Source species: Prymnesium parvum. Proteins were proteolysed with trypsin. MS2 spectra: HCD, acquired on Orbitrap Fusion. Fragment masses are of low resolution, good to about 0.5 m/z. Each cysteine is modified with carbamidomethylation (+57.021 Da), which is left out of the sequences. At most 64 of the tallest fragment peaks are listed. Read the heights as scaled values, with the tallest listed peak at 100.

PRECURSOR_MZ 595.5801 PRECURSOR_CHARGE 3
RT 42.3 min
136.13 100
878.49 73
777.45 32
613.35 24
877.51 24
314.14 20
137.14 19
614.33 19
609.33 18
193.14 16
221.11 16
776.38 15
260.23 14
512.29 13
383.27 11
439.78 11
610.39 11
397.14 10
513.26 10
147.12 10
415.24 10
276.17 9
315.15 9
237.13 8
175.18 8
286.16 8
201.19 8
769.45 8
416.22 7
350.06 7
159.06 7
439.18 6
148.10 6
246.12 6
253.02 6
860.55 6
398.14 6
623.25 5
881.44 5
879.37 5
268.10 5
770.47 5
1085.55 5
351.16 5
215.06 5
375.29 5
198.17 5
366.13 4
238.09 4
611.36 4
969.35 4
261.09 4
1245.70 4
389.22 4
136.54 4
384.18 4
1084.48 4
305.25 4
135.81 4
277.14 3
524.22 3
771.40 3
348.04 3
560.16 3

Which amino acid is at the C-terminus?
The residue is lysine (K).

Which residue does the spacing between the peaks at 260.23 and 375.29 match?
Here the gap is 115.06, a match for aspartate (D) with its residue mass of 115.03.

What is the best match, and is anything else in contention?
YGTGYCDAQCPHDLK, confident

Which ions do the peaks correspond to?
136.13 Y immonium | 147.12 y1 | 193.14 a2 | 221.11 b2 | 260.23 y2 | 375.29 y3 | 415.24 y10+++ | 512.29 y4 | 524.22 b5-H2O | 609.33 y5 | 613.35 y10-H2O++ | 769.45 y6 | 770.47 y6 13C

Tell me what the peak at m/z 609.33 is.
m/z 609.33 is labelled y5, which refers to the last 5 residues (PHDLK), charge 1+.